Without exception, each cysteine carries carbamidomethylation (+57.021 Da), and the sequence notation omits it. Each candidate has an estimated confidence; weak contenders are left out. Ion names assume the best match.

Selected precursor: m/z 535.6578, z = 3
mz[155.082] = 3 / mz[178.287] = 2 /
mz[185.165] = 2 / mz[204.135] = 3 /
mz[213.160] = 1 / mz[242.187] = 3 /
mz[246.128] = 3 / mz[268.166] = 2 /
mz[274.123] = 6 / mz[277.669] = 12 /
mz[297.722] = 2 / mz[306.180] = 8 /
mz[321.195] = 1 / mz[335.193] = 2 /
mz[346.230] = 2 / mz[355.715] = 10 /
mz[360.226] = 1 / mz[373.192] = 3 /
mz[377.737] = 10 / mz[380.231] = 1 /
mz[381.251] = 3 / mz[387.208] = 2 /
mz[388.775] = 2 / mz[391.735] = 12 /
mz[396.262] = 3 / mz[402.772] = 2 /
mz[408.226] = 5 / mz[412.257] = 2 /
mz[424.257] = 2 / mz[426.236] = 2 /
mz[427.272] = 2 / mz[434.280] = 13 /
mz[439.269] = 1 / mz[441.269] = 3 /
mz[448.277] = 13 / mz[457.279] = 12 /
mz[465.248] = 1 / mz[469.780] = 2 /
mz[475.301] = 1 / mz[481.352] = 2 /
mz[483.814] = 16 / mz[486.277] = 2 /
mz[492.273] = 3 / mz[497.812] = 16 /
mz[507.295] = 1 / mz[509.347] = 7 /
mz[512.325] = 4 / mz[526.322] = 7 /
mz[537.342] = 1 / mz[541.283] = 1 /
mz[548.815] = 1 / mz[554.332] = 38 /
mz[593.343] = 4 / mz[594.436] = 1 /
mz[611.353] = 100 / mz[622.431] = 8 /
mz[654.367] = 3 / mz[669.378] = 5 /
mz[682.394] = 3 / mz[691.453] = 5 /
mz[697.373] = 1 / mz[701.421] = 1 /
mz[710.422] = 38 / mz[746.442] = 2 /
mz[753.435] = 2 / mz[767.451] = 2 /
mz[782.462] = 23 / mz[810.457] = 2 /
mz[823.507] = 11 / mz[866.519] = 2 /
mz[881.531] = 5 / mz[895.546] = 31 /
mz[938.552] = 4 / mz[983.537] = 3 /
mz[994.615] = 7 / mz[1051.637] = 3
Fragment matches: [(155.082, "GP internal"), (185.165, "LV-CO internal"), (204.135, "y2"), (213.160, "LV internal"), (242.187, "b2"), (246.128, "LC-CO internal"), (268.166, "GPI internal"), (274.123, "LC internal"), (277.669, "y6++"), (306.180, "y7++"), (355.715, "y8++"), (360.226, "y4"), (373.192, "CLV internal"), (381.251, "GPIL internal"), (387.208, "ILC internal"), (391.735, "b7++"), (396.262, "b4"), (408.226, "PPGVG internal"), (412.257, "y9++"), (439.269, "b8-H2O++"), (448.277, "b8++"), (457.279, "y5"), (481.352, "a5"), (486.277, "LCLV internal"), (492.273, "y10++"), (497.812, "b9++"), (509.347, "b5"), (526.322, "b10++"), (548.815, "y11++"), (554.332, "y6"), (594.436, "a6"), (611.353, "y7"), (622.431, "b6"), (682.394, "y14++"), (701.421, "b14++"), (710.422, "y8"), (746.442, "y15++"), (782.462, "b7"), (823.507, "y9"), (895.546, "b8"), (983.537, "y10"), (994.615, "b9"), (1051.637, "b10")]
Possible peptides:
- IKGPILCLVGPPGVGK 99%
Modified residues: only the fixed ones
Chemical formula: C74H129N19O18S
Intensity explained: 79%
Bonds covered: 12 of 15
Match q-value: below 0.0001
From protein: Lon protease (lon, P0A9M0)
Position in protein: 347-362
Measured neutral mass: 1603.952 Da
Order not fixed by the main ion series: G3-P4, G13-V14, G15-K16

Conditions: The sample analysed here came from Escherichia coli. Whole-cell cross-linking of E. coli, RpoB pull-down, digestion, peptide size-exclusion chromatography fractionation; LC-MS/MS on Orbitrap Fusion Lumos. Recorded for this sample: fraction: peptide SEC fraction 10. The digestion used trypsin. How were the spectra acquired? On Orbitrap Fusion Lumos, using HCD.